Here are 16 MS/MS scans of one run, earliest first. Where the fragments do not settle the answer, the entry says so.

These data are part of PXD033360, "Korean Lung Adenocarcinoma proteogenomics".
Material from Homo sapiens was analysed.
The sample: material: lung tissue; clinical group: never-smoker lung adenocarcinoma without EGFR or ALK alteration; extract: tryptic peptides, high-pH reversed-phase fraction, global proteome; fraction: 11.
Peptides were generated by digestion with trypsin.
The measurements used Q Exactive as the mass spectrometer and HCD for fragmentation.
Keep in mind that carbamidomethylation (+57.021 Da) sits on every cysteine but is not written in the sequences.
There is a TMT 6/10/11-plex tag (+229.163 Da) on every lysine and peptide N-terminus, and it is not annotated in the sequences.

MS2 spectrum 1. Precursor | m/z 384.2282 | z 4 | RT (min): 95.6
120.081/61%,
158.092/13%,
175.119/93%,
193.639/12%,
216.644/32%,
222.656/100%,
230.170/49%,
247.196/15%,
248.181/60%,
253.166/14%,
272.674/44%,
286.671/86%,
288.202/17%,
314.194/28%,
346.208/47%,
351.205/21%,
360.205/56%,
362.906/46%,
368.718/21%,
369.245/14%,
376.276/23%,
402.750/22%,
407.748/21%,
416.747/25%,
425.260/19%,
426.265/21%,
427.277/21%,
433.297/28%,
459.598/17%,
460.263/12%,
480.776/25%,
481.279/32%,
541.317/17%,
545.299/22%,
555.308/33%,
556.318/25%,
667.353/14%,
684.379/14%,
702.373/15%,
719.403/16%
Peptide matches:
- RGEFIQEIRR isolated at M+1: 99%
Chemical formula: C64[13C]4H114N21[15N]O18
Protein match: 2'-5'-oligoadenylate synthase 1 (OAS1, P00973)
Residues: 95-104
Residues whose order the peaks leave open: G2-E3, I8-R9
Fragment matches: immonium F = 120.081; y_1-NH3 = 158.092; y_1 = 175.119; b_1(2+) = 193.639; y_3(2+) = 222.656; whole tag = 230.170; b_3(2+) = 286.671; y_2-NH3 = 314.194; y_5(2+) = 351.205; b_4(2+) = 360.205; y_6(2+) = 407.748; b_5(2+) = 416.747; b_2-NH3 = 426.265; y_3-NH3 = 427.277; b_6(2+) = 480.776; y_7(2+) = 481.279; b_7(2+) = 545.299; b_3-NH3 = 555.308; y_4-NH3 = 556.318; y_5-NH3 = 684.379; b_4-NH3 = 702.373; b_4 = 719.403

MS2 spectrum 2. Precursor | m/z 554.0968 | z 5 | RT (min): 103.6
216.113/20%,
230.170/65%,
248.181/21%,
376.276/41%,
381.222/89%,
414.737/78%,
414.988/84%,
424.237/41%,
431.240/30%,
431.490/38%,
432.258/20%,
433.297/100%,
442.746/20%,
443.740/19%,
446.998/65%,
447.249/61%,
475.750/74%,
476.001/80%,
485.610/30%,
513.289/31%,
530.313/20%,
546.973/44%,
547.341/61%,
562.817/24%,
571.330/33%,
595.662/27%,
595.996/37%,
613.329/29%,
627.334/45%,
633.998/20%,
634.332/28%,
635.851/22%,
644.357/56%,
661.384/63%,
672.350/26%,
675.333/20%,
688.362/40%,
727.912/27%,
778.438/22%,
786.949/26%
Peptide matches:
- IIREREDEIATM(ox)ECINNGK isolated at M+1: 85%
Chemical formula: C109[13C]8H199N31[15N]2O39S2
Protein match: 4-trimethylaminobutyraldehyde dehydrogenase (ALDH9A1, P49189)
Residues: 83-101
Residues whose order the peaks leave open: I1-D7, I9-A10, M12-I15
Fragment matches: whole tag = 230.170; y_1 = 376.276; b_7(3+) = 381.222; b_8(3+) = 424.237; y_2 = 433.297; b_10(3+) = 485.610; y_3-NH3 = 530.313; y_3 = 547.341; b_7-NH3(2+) = 562.817; b_7(2+) = 571.330; b_8-NH3(2+) = 627.334; b_8(2+) = 635.851; y_4-NH3 = 644.357; y_4 = 661.384; b_10(2+) = 727.912; b_11(2+) = 778.438

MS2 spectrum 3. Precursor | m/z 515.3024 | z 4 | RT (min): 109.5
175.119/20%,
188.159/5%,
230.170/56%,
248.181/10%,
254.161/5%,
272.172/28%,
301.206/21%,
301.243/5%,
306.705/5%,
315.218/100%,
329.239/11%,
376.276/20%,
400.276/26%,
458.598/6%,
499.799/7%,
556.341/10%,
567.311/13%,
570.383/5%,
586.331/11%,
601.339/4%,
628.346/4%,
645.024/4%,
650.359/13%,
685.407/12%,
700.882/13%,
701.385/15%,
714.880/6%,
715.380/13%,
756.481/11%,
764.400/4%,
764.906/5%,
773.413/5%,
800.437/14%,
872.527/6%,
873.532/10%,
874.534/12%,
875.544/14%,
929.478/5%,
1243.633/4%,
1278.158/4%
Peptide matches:
- AVLGDDEITREPRK isolated at M+1: 99%
Chemical formula: C83[13C]8H155N23[15N]2O28
Protein match: Disks large homolog 1 (DLG1, Q12959)
Residues: 453-466
Residues whose order the peaks leave open: L3-G4, I8-R10, P12-R13
Fragment matches: whole tag = 230.170; internal-PR = 254.161; b_1 = 301.206; y_3-NH3(2+) = 306.705; y_3(2+) = 315.218; y_1 = 376.276; b_2 = 400.276; y_6-NH3(2+) = 499.799; y_7-NH3(2+) = 556.341; b_4 = 570.383; y_13(3+) = 586.331; b_10(2+) = 650.359; b_5 = 685.407; b_11(2+) = 714.880; b_11(2+)+i = 715.380; y_11-NH3(2+) = 764.400; y_11-NH3(2+)+i = 764.906; b_6 = 800.437; b_7 = 929.478

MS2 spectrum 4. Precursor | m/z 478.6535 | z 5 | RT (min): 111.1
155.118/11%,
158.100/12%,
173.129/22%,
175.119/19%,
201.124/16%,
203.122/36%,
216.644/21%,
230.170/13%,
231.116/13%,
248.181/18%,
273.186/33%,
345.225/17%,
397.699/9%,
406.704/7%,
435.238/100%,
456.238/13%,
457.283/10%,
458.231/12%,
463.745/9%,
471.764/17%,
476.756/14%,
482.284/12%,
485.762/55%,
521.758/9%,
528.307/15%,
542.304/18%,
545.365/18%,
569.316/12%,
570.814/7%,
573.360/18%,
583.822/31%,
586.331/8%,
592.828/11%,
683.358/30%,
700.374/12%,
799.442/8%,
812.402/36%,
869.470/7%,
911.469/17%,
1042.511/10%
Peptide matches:
- M(ox)RPSTDTITVMVENSHGLR: 85%
- MRP(ox)STDTITVMVENSHGLR: 5%
Same sequence; the site is what is uncertain.
Chemical formula: C96[13C]4H170N29[15N]O33S2
Precursor error: +9.1 ppm
Residues whose order the peaks leave open: M1-V10, G17-L18
Fragment matches (first sequence): y_1 = 175.119; whole tag = 230.170; y_3 = 345.225; y_7-H2O(2+) = 397.699; y_7(2+) = 406.704; y_8(2+) = 456.238; b_6-H2O(2+) = 458.231; y_4 = 482.284; y_9(2+) = 521.758; y_5 = 569.316; y_6 = 683.358; y_7 = 812.402; b_6-CH4SO = 869.470; y_8 = 911.469; y_9 = 1042.511

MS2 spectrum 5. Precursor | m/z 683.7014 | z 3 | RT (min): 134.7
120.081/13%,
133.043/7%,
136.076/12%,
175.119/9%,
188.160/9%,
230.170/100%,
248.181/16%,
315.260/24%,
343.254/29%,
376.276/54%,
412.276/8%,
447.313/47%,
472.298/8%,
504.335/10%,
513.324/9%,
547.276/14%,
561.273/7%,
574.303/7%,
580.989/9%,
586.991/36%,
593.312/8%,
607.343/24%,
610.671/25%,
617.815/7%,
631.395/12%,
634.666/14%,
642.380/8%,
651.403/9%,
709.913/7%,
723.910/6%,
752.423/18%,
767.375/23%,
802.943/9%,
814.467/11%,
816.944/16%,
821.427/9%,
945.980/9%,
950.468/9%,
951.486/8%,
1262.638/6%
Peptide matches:
- CQRENGFIYFQK isolated at M+1: 75%
Fragment matches: immonium F = 120.081; immonium C(cam) = 133.043; immonium Y = 136.076; whole tag = 230.170; y_1 = 376.276; y_2 = 504.335; b_7(2+) = 561.273; b_8(2+) = 617.815; y_3 = 651.403; y_4 = 814.467; y_11-NH3(2+) = 821.427

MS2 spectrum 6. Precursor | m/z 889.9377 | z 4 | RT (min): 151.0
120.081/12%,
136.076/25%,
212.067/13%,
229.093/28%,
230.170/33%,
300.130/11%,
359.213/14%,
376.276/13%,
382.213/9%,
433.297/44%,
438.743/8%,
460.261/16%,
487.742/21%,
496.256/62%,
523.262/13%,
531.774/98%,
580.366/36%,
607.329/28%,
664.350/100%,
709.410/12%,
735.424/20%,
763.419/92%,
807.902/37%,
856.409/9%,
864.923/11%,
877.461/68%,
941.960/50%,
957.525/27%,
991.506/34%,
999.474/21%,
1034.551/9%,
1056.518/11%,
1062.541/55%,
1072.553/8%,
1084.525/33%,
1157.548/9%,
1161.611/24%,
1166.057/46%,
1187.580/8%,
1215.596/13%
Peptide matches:
- ETFGVNNAVYGIDAM(ox)NPSSRDDFTEFGK isolated at M+1: 98%
Chemical formula: C150[13C]8H237N37[15N]2O52S
Protein match: Eukaryotic translation initiation factor 3 subunit J (EIF3J, O75822)
Residues: 134-161
Residues whose order the peaks leave open: Y10-M15, P17-R20, F23-T24
Fragment matches: immonium F = 120.081; immonium Y = 136.076; internal-NN = 229.093; whole tag = 230.170; internal-NNA = 300.130; b_1 = 359.213; y_1 = 376.276; y_2 = 433.297; b_2 = 460.261; y_3 = 580.366; b_3 = 607.329; b_4 = 664.350; y_4 = 709.410; a_5 = 735.424; b_5 = 763.419; y_12(2+) = 807.902; y_13-NH3(2+) = 856.409; y_13(2+) = 864.923; b_6 = 877.461; y_6 = 957.525; b_7 = 991.506; a_8 = 1034.551; b_8 = 1062.541; y_7 = 1072.553; b_9 = 1161.611; y_8 = 1187.580

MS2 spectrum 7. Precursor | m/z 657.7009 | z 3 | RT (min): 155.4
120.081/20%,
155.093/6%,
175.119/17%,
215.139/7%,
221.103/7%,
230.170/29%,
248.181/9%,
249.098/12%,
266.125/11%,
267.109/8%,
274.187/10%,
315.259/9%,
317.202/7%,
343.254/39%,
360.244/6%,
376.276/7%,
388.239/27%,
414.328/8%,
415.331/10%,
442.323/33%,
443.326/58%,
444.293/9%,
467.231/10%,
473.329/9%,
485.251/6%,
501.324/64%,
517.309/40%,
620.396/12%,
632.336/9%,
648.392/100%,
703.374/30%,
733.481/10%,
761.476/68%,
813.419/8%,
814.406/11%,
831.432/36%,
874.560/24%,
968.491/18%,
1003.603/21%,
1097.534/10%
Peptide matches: not identified

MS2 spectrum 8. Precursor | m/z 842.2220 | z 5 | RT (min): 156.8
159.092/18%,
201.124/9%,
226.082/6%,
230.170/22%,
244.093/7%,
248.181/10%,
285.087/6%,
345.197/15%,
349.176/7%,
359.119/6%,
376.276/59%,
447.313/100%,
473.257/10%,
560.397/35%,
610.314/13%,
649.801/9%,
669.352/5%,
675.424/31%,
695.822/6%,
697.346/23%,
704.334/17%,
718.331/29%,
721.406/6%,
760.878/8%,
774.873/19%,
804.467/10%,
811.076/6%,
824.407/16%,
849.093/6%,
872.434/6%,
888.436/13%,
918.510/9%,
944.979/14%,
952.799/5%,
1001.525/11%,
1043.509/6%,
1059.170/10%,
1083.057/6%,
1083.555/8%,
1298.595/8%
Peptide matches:
- DQHSPGFGENHLVQLIYHQNAN(deam)GSWDLNEDLAK isolated at M+1: 70%
- DQHSPGFGENHLVQLIYHQN(deam)ANGSWDLNEDLAK isolated at M+1: 15%
Protein match: von Willebrand factor A domain-containing protein 5A (VWA5A, O00534)
Residues: 670-702
Fragment matches (first sequence): immonium W = 159.092; internal-EN-H2O = 226.082; whole tag = 230.170; internal-EN = 244.093; b_1 = 345.197; b_4(2+) = 349.176; internal-NED = 359.119; y_1 = 376.276; y_2 = 447.313; b_2 = 473.257; y_3 = 560.397; b_3 = 610.314; b_10(2+) = 649.801; a_4 = 669.352; y_4 = 675.424; b_4 = 697.346; b_11(2+) = 718.331; b_12(2+) = 774.873; y_5 = 804.467; y_19(3+) = 811.076; b_13(2+) = 824.407; b_21(3+) = 872.434; b_14(2+) = 888.436; y_6 = 918.510; b_15(2+) = 944.979; b_16(2+) = 1001.525; b_26(3+) = 1059.170; b_17(2+) = 1083.057; b_17(2+)+i = 1083.555; b_10 = 1298.595

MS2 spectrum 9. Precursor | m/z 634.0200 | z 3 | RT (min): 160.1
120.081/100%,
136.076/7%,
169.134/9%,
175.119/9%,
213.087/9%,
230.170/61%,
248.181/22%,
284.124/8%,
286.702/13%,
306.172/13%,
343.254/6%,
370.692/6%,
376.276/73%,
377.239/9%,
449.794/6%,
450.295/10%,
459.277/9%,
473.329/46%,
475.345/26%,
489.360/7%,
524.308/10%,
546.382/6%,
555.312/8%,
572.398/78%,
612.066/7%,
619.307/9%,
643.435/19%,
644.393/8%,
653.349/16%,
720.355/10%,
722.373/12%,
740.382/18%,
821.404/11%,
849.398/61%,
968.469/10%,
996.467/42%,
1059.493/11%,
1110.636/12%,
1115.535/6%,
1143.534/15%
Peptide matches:
- TQCTEFFLAPVK isolated at M+1: 99%
Chemical formula: C82[13C]8H141N17[15N]2O23S
Protein match: Synaptopodin-2 (SYNPO2, Q9UMS6)
Residues: 126-137
Residues whose order the peaks leave open: T1-Q2
Fragment matches: immonium F = 120.081; whole tag = 230.170; y_3(2+) = 286.702; y_1 = 376.276; b_2 = 459.277; y_2 = 475.345; y_3 = 572.398; b_3 = 619.307; y_4 = 643.435; b_4 = 720.355; a_5 = 821.404; b_5 = 849.398; a_6 = 968.469; b_6 = 996.467; a_7 = 1115.535; b_7 = 1143.534

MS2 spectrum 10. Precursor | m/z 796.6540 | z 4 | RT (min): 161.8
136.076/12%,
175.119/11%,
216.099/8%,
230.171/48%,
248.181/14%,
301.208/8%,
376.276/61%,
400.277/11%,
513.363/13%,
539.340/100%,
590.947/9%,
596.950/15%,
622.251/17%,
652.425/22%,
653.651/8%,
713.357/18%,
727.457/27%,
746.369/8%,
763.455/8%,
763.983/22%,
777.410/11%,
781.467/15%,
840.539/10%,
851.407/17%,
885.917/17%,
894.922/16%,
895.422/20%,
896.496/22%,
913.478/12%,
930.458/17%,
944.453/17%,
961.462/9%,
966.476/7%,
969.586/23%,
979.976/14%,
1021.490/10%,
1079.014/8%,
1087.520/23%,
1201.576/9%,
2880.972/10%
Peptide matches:
- ERFDRFNACFESVATNIDEIYK isolated at M+1: 99%
Chemical formula: C136[13C]8H218N34[15N]2O43S
Protein match: Structural maintenance of chromosomes protein 1A (SMC1A, Q14683)
Residues: 1065-1086
Residues whose order the peaks leave open: E1-D4, R5-E11, T15-N16
Fragment matches: immonium Y = 136.076; internal-TN = 216.099; whole tag = 230.171; y_1 = 376.276; y_2 = 539.340; b_12(3+) = 596.950; y_3 = 652.425; b_14(3+) = 653.651; y_4-H2O = 763.455; b_4 = 777.410; y_4 = 781.467; b_11(2+) = 851.407; b_12-H2O(2+) = 885.917; b_12(2+) = 894.922; b_12(2+)+i = 895.422; y_5 = 896.496; b_13(2+) = 944.453; b_14(2+) = 979.976; b_15-H2O(2+) = 1021.490; b_16-NH3(2+) = 1079.014; b_16(2+) = 1087.520; b_18(2+) = 1201.576

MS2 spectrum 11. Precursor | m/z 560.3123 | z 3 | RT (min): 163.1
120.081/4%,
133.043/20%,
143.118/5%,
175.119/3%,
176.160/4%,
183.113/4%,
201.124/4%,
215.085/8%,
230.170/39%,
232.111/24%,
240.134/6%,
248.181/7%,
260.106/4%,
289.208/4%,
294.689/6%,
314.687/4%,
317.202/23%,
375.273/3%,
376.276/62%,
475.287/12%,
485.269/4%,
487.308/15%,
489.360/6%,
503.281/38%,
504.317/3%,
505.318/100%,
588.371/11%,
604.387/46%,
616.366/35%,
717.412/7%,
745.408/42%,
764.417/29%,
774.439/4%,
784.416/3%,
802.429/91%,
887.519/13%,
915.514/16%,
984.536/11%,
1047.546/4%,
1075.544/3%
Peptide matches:
- SWLEGLCVEK: 99%
Chemical formula: C70[13C]8H125N15[15N]2O21S
Precursor error: -0.9 ppm
Protein match: ERO1-like protein alpha (ERO1A, Q96HE7)
Residues: 235-244
Residues whose order the peaks leave open: none
Fragment matches: immonium C(cam) = 133.043; whole tag = 230.170; internal-CV-CO = 232.111; internal-CV = 260.106; a_1 = 289.208; b_1 = 317.202; y_1 = 376.276; a_2 = 475.287; b_2-H2O = 485.269; y_2-H2O = 487.308; b_2 = 503.281; y_2 = 505.318; a_3 = 588.371; y_3 = 604.387; b_3 = 616.366; a_4 = 717.412; b_4 = 745.408; y_4 = 764.417; a_5 = 774.439; b_5-H2O = 784.416; b_5 = 802.429; a_6 = 887.519; b_6 = 915.514; a_7 = 1047.546; b_7 = 1075.544

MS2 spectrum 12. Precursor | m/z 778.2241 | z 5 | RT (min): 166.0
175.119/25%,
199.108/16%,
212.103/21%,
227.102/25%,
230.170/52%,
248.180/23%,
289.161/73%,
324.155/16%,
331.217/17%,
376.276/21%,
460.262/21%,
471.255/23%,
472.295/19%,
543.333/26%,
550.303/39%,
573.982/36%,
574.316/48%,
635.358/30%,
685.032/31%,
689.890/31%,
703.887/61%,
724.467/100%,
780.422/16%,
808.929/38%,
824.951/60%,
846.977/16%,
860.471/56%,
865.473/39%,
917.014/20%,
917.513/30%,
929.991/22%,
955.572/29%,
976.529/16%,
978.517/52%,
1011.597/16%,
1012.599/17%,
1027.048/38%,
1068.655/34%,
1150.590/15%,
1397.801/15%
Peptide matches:
- LTNLNVDRNHLEALPPEIGGCVALSVLSLRDNR isolated at M+2: 90%
Chemical formula: C164[13C]4H283N50[15N]O52S
Protein match: Protein scribble homolog (SCRIB, Q14160)
Residues: 314-346
Residues whose order the peaks leave open: L1-N9, L11-E12, G20-D31
Fragment matches: y_1 = 175.119; internal-PE-CO = 199.108; internal-PE = 227.102; whole tag = 230.170; y_2 = 289.161; internal-PPE = 324.155; b_12(3+) = 550.303; b_13(3+) = 573.982; b_13(3+)+i = 574.316; b_9(2+) = 635.358; y_19(3+) = 685.032; b_10(2+) = 703.887; y_14(2+) = 780.422; y_15(2+) = 808.929; b_12(2+) = 824.951; b_13(2+) = 860.471; y_16(2+) = 865.473; b_14(2+) = 917.014; b_14(2+)+i = 917.513; y_17(2+) = 929.991; y_18(2+) = 978.517; y_19(2+) = 1027.048

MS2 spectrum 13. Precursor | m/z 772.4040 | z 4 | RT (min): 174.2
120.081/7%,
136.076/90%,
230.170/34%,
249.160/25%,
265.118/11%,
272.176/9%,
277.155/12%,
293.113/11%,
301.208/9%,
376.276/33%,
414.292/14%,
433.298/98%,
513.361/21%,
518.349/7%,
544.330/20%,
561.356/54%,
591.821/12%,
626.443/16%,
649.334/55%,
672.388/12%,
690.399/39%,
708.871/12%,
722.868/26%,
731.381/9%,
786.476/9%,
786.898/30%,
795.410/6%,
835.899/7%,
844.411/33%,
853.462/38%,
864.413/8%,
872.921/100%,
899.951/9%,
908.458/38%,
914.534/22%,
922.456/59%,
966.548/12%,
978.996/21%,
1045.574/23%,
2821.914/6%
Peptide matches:
- ALVLCQMHDFQDGVLYLYEQGK isolated at M+1: 99%
Chemical formula: C134[13C]8H219N31[15N]2O39S2
Protein match: Vacuolar protein sorting-associated protein 11 homolog (VPS11, Q9H270)
Residues: 666-687
Residues whose order the peaks leave open: none
Fragment matches: immonium F = 120.081; immonium Y = 136.076; whole tag = 230.170; internal-LY-CO = 249.160; internal-YE-CO = 265.118; internal-LY = 277.155; internal-YE = 293.113; b_1 = 301.208; y_1 = 376.276; b_2 = 414.292; y_2 = 433.298; b_3 = 513.361; y_3-NH3 = 544.330; y_3 = 561.356; b_8(2+) = 591.821; b_4 = 626.443; b_9(2+) = 649.334; y_4-H2O = 672.388; y_4 = 690.399; b_10(2+) = 722.868; b_5 = 786.476; b_11(2+) = 786.898; b_12-NH3(2+) = 835.899; b_12(2+) = 844.411; y_5 = 853.462; b_13-NH3(2+) = 864.413; b_13(2+) = 872.921; b_6 = 914.534; b_14(2+) = 922.456; y_6 = 966.548; b_15(2+) = 978.996; b_7 = 1045.574

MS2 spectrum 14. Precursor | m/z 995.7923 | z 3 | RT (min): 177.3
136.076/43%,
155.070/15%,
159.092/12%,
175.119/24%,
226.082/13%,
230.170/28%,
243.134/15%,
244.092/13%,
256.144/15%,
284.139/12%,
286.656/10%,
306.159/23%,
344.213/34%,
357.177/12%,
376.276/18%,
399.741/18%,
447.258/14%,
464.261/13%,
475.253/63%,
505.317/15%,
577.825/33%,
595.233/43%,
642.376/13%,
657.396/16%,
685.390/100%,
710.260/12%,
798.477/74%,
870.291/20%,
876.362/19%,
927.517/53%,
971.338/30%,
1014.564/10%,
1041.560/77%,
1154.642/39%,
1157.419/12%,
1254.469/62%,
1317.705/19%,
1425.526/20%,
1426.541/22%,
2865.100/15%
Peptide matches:
- NMPLLENLYLQGN(deam)PWTCDCEMR isolated at M+1: 50%
- NMPLLENLYLQ(deam)GNPWTCDCEMR isolated at M+1: 30%
- NMPLLENLYLQGNPWTCDCEMR isolated at M+2: 5%
Either deamidation, or the instrument picked a heavier isotope.
Protein match: Matrix-remodeling-associated protein 5 (MXRA5, Q9NR99)
Residues: 205-226
Fragment matches (first sequence): immonium Y = 136.076; immonium W = 159.092; y_1 = 175.119; internal-EN-H2O = 226.082; whole tag = 230.170; internal-LE = 243.134; internal-EN = 244.092; internal-PW-CO = 256.144; internal-PW = 284.139; y_2 = 306.159; b_1 = 344.213; internal-LEN = 357.177; a_2 = 447.258; b_2 = 475.253; y_4 = 595.233; a_4 = 657.396; b_4 = 685.390; y_5 = 710.260; b_5 = 798.477; y_6 = 870.291; b_6 = 927.517; y_7 = 971.338; b_7 = 1041.560; b_8 = 1154.642; y_8 = 1157.419; y_9 = 1254.469; b_9 = 1317.705

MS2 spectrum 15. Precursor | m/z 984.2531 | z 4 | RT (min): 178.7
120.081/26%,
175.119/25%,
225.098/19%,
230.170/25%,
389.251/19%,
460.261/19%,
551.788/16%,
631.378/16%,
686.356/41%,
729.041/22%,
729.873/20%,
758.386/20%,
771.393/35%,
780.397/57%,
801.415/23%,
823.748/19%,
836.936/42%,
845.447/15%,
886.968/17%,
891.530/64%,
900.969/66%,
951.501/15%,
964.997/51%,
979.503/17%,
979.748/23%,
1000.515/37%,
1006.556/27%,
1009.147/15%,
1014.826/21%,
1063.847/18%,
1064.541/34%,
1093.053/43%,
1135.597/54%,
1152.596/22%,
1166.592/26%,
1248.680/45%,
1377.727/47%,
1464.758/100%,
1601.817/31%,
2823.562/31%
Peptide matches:
- TEEREQQLQSTLQQAQGFHSEIEDFLLELTR isolated at M+1: 99%
Chemical formula: C167[13C]4H271N46[15N]O59
Protein match: Microtubule-actin cross-linking factor 1, isoforms 6/7 (MACF1, O94854)
Residues: 2447-2477
Residues whose order the peaks leave open: T1-E2, E3-Q9, L27-E28, L29-T30
Fragment matches: immonium F = 120.081; y_1 = 175.119; internal-HS = 225.098; whole tag = 230.170; y_3 = 389.251; b_2 = 460.261; y_5 = 631.378; b_9(2+) = 686.356; b_10(2+) = 729.873; b_11-H2O(2+) = 771.393; b_11(2+) = 780.397; y_13(2+) = 801.415; b_19(3+) = 823.748; b_12(2+) = 836.936; y_7 = 891.530; b_13(2+) = 900.969; b_14(2+) = 964.997; precursor-H2O(4+) = 979.503; precursor-NH3(4+) = 979.748; b_15(2+) = 1000.515; y_8 = 1006.556; b_24(3+) = 1014.826; b_25(3+) = 1063.847; b_16(2+) = 1064.541; b_17(2+) = 1093.053; y_9 = 1135.597; b_18(2+) = 1166.592; y_10 = 1248.680; y_11 = 1377.727; y_12 = 1464.758; y_13 = 1601.817

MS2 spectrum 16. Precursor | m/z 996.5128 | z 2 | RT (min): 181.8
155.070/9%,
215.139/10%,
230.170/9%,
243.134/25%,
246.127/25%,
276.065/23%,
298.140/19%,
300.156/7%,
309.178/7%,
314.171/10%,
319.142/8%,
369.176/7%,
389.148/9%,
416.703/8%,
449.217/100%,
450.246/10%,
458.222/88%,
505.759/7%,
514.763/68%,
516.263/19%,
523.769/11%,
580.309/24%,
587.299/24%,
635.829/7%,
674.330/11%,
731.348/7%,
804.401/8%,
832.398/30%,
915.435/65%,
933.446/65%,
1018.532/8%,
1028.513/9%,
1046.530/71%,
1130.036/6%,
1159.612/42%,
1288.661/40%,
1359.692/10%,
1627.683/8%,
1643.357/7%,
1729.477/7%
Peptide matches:
- DGNASGTTLLEALDCIL: 99%
Chemical formula: C81[13C]4H143N20[15N]O31S
Precursor error: +1.3 ppm
Residues whose order the peaks leave open: D1-N3, L13-L17
Fragment matches: internal-TL = 215.139; whole tag = 230.170; internal-LE = 243.134; internal-DC = 276.065; internal-ALD = 300.156; internal-LEA = 314.171; internal-LDC = 389.148; b_3 = 516.263; b_4 = 587.299; b_5 = 674.330; b_6 = 731.348; a_7 = 804.401; b_7 = 832.398; b_8-H2O = 915.435; b_8 = 933.446; a_9 = 1018.532; b_9-H2O = 1028.513; b_9 = 1046.530; b_10 = 1159.612; b_11 = 1288.661; b_12 = 1359.692